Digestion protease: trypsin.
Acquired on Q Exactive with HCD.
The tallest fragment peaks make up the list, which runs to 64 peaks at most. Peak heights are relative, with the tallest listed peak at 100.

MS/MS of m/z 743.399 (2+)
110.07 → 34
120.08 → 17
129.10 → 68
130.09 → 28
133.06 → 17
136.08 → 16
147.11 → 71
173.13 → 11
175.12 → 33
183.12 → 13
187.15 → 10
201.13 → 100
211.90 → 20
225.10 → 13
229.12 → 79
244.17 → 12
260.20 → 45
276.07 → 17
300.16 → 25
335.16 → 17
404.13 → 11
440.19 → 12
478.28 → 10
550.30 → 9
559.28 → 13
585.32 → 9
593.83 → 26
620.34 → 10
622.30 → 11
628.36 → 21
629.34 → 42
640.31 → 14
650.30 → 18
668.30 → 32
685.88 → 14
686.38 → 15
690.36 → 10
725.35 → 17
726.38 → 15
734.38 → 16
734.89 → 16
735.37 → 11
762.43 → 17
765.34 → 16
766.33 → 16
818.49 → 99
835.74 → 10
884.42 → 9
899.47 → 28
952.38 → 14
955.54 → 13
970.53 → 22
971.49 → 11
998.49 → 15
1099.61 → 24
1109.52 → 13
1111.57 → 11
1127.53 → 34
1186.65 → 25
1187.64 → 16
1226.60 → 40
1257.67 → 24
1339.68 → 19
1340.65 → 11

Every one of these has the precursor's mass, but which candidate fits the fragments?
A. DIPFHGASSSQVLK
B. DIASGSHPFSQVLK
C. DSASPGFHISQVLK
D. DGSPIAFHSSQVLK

Option B. Looking at matched b and y ions, we get 9 for A, 14 for B, 6 for C and 6 for D.

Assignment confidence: 99%
Fragment matches:
110.07  imm H
120.08  imm F
129.10  y1-H2O
130.09  y1-NH3
147.11  y1
201.13  a2
225.10  int. SH
229.12  b2
260.20  y2
300.16  b3
478.28  y8^2
550.30  y10^2
585.32  y11-NH3^2
593.83  y11^2
620.34  y12-H2O^2
629.34  y12^2
640.31  a7
650.30  b7-H2O
668.30  b7
685.88  y13^2
686.38  y13^2+i
734.38  prec-H2O^2
734.89  prec-NH3^2
818.49  y7
955.54  y8
1099.61  y10
1109.52  b11-H2O
1127.53  b11
1186.65  y11
1226.60  b12
1257.67  y12
1339.68  b13